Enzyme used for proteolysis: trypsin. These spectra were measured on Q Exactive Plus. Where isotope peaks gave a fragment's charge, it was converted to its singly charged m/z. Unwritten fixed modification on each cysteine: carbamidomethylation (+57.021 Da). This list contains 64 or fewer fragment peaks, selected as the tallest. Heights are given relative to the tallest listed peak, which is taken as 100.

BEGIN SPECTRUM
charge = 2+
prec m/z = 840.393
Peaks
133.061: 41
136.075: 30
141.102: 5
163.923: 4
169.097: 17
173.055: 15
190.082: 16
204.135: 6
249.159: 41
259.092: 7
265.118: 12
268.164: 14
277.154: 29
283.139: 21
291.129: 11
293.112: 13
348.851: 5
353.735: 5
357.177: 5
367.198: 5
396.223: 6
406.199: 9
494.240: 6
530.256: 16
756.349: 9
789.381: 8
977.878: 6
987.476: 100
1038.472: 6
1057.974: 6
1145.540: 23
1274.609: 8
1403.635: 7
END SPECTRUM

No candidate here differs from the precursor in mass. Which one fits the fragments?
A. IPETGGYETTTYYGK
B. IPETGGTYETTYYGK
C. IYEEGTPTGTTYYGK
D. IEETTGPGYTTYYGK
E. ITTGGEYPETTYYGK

Option C.

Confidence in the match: high
Peak identities:
immonium Y	136.075
y2	204.135
a2	249.159
internal EE	259.092
internal TY	265.118
b2	277.154
internal YE	293.112
internal GTPT	357.177
y3	367.198
b3	406.199
y9(2+)	494.240
y4	530.256
y7	789.381
y9	987.476
y11	1145.540
y12	1274.609
y13	1403.635